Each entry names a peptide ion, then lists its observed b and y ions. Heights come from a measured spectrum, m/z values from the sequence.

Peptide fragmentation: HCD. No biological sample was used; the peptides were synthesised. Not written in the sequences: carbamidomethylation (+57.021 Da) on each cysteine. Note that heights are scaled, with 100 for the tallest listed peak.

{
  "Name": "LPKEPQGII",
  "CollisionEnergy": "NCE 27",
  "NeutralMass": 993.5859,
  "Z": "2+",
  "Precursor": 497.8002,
  "mz": [132.10, 211.14, 245.19, 302.21, 339.24, 375.71, 432.25, 441.26, 468.28, 527.32, 565.33, 656.36, 693.39, 750.41, 784.46, 863.50, 881.51],
  "relInt": [27, 9, 9, 4, 6, 20, 24, 100, 6, 13, 3, 3, 12, 46, 24, 23, 38],
  "annotation": ["y1", "b2", "y2", "y3", "b3", "b7^2", "b8^2", "y8^2", "b4", "y5", "b5", "y6", "b6", "b7", "y7", "b8", "y8"]
}

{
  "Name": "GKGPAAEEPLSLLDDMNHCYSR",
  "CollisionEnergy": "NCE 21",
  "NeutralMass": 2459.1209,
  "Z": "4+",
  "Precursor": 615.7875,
  "mz": [186.12, 306.16, 370.68, 411.24, 419.21, 475.21, 475.75, 482.27, 504.22, 519.27, 541.71, 574.26, 575.81, 599.22, 632.35, 655.77, 712.31, 740.36, 755.82, 812.37, 860.89, 950.49, 1037.53],
  "relInt": [4, 2, 13, 4, 13, 4, 13, 4, 8, 11, 3, 67, 9, 31, 4, 59, 29, 32, 100, 9, 29, 4, 3],
  "annotation": ["b2", "b7^2", "b8^2", "b5", "b9^2", "y11^3", "b10^2", "b6", "y12^3", "b11^2", "y8^2", "y14^3", "b12^2", "y9^2", "b13^2", "y10^2", "y11^2", "b8", "y12^2", "y13^2", "y14^2", "b10", "b11"]
}

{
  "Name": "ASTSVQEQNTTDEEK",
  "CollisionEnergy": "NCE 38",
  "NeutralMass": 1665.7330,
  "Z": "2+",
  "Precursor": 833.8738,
  "mz": [147.11, 159.08, 260.12, 276.16, 347.16, 405.20, 446.22, 520.22, 621.27, 704.32, 722.32, 836.36, 964.42, 1093.46, 1221.52, 1320.59, 1407.62],
  "relInt": [39, 77, 13, 59, 16, 50, 10, 100, 91, 11, 83, 84, 40, 81, 47, 16, 10],
  "annotation": ["y1", "b2", "b3", "y2", "b4", "y3", "b5", "y4", "y5", "y12^2", "y6", "y7", "y8", "y9", "y10", "y11", "y12"]
}

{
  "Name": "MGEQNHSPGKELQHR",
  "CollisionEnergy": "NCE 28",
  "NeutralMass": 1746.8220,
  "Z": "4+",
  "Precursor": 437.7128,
  "mz": [175.12, 189.07, 277.16, 312.18, 322.18, 341.69, 349.14, 351.19, 392.66, 396.88, 405.73, 434.24, 434.89, 440.24, 477.58, 482.77, 520.59, 525.24, 526.29, 533.74, 539.60, 553.32, 594.82, 651.84, 682.36, 715.87, 810.46, 867.48, 964.53, 1051.56],
  "relInt": [6, 2, 2, 4, 1, 1, 2, 1, 2, 1, 2, 3, 1, 6, 3, 25, 5, 1, 13, 1, 100, 9, 6, 6, 9, 5, 1, 2, 3, 1],
  "annotation": ["y1", "b2", "y4^2", "y2", "y8^3", "y5^2", "b6^2", "y9^3", "b7^2", "y10^3", "y6^2", "y7^2", "y11^3", "y3", "y12^3", "y8^2", "y13^3", "b14^3", "y9^2", "b10^2", "y14^3", "y4", "y10^2", "y11^2", "y5", "y12^2", "y6", "y7", "y8", "y9"]
}

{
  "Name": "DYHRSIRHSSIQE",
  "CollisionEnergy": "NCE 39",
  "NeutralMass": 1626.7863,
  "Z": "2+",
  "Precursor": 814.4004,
  "mz": [148.06, 276.12, 416.16, 572.26, 606.83, 675.36, 700.33, 756.89, 969.51, 1056.54],
  "relInt": [11, 19, 22, 11, 17, 15, 21, 100, 11, 34],
  "annotation": ["y1", "y2", "b3", "b4", "y10^2", "y11^2", "y6", "y12^2", "y8", "y9"]
}

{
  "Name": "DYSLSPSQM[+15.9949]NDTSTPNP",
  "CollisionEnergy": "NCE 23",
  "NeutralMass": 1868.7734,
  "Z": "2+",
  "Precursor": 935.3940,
  "mz": [116.07, 230.11, 279.10, 327.17, 366.13, 428.21, 479.21, 566.25, 878.39, 992.40, 1025.42, 1254.49, 1304.54, 1355.54, 1391.57, 1442.57, 1543.62, 1754.72, 1754.75],
  "relInt": [10, 5, 4, 100, 9, 12, 8, 26, 10, 4, 4, 5, 36, 8, 8, 4, 26, 5, 5],
  "annotation": ["y1", "y2", "b2", "y3", "b3", "y4", "b4", "b5", "b8", "y9", "b9", "b11", "y12", "b12", "y13", "b13", "b14", "b16", "y16"]
}